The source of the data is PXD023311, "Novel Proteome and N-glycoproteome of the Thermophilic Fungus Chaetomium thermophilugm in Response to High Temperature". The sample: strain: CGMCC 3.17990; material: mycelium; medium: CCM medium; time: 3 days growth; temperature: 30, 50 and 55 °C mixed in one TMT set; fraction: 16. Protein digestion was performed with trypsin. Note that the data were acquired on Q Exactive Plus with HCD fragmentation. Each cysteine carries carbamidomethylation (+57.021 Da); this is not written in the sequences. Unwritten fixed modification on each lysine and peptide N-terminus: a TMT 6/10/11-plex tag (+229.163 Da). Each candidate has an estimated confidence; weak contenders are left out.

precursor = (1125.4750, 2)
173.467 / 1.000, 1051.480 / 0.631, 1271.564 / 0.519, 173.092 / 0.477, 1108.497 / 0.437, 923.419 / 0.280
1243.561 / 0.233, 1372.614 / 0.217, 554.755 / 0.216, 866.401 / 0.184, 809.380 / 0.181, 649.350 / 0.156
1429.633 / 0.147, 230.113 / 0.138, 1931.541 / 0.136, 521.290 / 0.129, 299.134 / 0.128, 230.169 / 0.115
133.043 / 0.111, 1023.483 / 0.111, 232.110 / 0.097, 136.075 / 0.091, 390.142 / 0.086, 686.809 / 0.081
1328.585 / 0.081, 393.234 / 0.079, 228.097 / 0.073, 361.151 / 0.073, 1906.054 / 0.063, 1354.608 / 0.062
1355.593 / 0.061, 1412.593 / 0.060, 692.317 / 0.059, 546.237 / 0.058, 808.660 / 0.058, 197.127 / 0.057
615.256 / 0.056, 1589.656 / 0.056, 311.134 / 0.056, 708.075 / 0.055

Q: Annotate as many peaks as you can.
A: 173.092 y2 +PG, 393.234 b1 +Y, 521.290 b2 +Q, 649.350 b3 +Q, 809.380 b4 +C, 866.401 b5 +G, 923.419 b6 +G, 1051.480 b7 +Q, 1108.497 b8 +G, 1271.564 b9 +Y, 1372.614 b10 +T, 1429.633 b11 +G, 1589.656 b12 +C, 1354.608 b10-H2O, 1355.593 b10-NH3, 1412.593 b11-NH3, 1023.483 a7, 1243.561 a9, 197.127 internal-VP, 230.113 internal-TQ, 390.142 internal-CTQ, 133.043 immonium C(cam), 136.075 immonium Y, 230.169 intact tag

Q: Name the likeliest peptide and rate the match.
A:
#1 YQQCGGQGYTGCTQCVPG | 99%

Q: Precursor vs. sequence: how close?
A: Taking 1125.4824 as the calculated m/z, the error equals -6.6 ppm.

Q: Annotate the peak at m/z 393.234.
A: Peak at m/z 393.234, assigned b1: the first residue (Y), charge 1+.

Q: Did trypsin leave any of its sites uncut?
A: No missed cleavages.

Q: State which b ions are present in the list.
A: b1, b2, b3, b4, b5, b6, b7, b8, b9, b10, b11 and b12.